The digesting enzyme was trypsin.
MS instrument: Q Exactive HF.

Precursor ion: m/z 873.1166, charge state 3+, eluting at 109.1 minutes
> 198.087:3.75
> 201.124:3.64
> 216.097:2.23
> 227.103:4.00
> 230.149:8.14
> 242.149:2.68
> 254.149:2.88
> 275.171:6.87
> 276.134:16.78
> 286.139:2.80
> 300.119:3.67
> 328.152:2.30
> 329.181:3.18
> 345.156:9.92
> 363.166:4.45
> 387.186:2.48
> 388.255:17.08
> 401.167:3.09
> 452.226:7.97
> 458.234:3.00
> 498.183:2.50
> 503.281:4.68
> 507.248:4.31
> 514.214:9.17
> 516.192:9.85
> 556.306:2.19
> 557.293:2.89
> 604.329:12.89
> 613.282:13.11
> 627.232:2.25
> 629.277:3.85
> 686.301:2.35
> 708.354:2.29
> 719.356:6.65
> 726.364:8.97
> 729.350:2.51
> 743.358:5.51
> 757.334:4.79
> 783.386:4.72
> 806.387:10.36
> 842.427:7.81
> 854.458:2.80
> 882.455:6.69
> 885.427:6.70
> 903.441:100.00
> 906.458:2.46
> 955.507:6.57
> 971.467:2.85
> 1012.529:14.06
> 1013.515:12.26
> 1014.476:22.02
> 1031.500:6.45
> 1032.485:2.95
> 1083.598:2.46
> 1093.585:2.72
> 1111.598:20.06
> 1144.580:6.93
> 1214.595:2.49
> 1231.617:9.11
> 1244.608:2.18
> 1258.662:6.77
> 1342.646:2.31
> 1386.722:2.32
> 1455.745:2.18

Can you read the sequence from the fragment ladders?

A precursor at m/z 873.1166 with charge 3+ means a neutral mass of 2616.328 Da.

With water plus a proton (19.018) as the starting point, the y ladder from the C-terminus reads:
y 275.171: +256.153 = tentatively K + Q, order unknown
y 388.255: +113.084 = L/I
y 503.281: +115.026 = D
y 604.329: +101.048 = T
y 719.356: +115.027 = D
y 806.387: +87.031 = S
y 903.441: +97.054 = P
y 1031.500: +128.059 = Q
y 1144.580: +113.080 = L/I
y 1231.617: +87.037 = S
Final y -> MH+: 1385.72 = unidentified residues

Reading the b ions from the N-terminus, with a proton (1.007) as the start:
b2 230.149: +229.142 = tentatively K + T, order unknown
b 557.293: +327.144 = unidentified residues
b 743.358: +186.065 = tentatively W, or A + D, or E + G, order unknown
b 842.427: +99.069 = V
b 955.507: +113.080 = L/I
b 1012.529: +57.022 = G
b 1111.598: +99.069 = V
b 1258.662: +147.064 = F
b 1386.722: +128.060 = Q

Reading, N- to C-terminus: [229.142][327.144][186.065]VLGVFQSLQPSDTDL[256.153] (unresolved stretches are given as masses). I and L are not distinguished.

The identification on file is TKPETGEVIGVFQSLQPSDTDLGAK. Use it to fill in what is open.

- TK: calculated 229.143, observed 229.142
- PET: calculated 327.143, observed 327.144
- GE: calculated 186.064, observed 186.065
- GAK: calculated 256.154, observed 256.153
Its calculated mass is 2616.328 Da, and the precursor gives 2616.328.

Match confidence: 99%
Assigned peaks:
y3 275.17
y4 388.26
y5 503.28
y6 604.33
y7 719.36
y8 806.39
y9 903.44
y9 2+ 452.23
y10 1031.50
y11 1144.58
y12 1231.62
b2 230.15
b5 557.29
b7 743.36
b8 842.43
b9 955.51
b10 1012.53
b11 1111.60
b11 2+ 556.31
b12 1258.66
b13 1386.72
y2-NH3 201.12
y9-H2O 885.43
y10-NH3 1014.48
y10-H2O 2+ 507.25
y12-NH3 1214.60
y13-NH3 1342.65
b11-H2O 1093.59
b14-H2O 1455.75
a11 1083.60
int(QS-H2O) 198.09
int(QS) 216.10
int(PE) 227.10
int(LQ) 242.15
int(FQ) 276.13
int(GEV) 286.14
int(PSD) 300.12
int(PET) 328.15
int(QSL) 329.18
int(FQS-H2O) 345.16
int(FQS) 363.17
int(TGEV) 387.19
int(PSDT) 401.17
int(PETGE) 514.21
int(PSDTD) 516.19
int(PETGEV) 613.28
int(PSDTDL) 629.28